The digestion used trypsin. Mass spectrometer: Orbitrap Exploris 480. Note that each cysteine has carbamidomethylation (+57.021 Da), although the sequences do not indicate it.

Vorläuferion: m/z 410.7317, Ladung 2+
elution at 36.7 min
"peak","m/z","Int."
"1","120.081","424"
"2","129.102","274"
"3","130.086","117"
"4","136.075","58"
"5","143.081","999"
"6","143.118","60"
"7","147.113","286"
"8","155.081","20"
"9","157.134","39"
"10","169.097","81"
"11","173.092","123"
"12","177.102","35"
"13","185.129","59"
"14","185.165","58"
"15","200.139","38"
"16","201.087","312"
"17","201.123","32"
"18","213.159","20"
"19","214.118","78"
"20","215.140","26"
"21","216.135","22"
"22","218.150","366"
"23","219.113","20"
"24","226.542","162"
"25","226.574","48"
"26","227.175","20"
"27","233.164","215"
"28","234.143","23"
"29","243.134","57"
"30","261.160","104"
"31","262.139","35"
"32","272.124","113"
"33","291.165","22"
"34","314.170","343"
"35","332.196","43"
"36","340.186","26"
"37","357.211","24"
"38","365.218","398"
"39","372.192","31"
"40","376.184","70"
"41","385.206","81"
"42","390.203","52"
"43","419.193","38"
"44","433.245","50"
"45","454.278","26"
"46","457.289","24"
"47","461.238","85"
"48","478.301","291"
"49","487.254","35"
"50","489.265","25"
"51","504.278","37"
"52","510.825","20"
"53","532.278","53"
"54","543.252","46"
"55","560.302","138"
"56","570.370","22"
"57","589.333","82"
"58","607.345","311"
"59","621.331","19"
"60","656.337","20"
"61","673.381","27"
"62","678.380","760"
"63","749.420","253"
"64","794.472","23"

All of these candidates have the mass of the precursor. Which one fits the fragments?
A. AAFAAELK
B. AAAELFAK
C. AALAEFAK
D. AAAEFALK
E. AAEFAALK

B.

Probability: 0.99
Interpreted peaks:
120.081	imm(F)
129.102	y1-H2O+
130.086	y1-NH3+
143.081	b2+
147.113	y1+
173.092	AE-CO internal
200.139	y2-H2O+
201.087	AE internal
201.123	y2-NH3+
214.118	b3+
215.140	EL-CO internal
218.150	y2+
219.113	FA internal
233.164	LF-CO internal
243.134	EL internal
261.160	LF internal
272.124	AAE internal
314.170	AEL internal
332.196	LFA internal
365.218	y3+
372.192	ELF-H2O internal
385.206	AAEL internal
390.203	ELF internal
461.238	AELF internal
478.301	y4+
589.333	y5-H2O+
607.345	y5+
656.337	b7-H2O+
678.380	y6+
749.420	y7+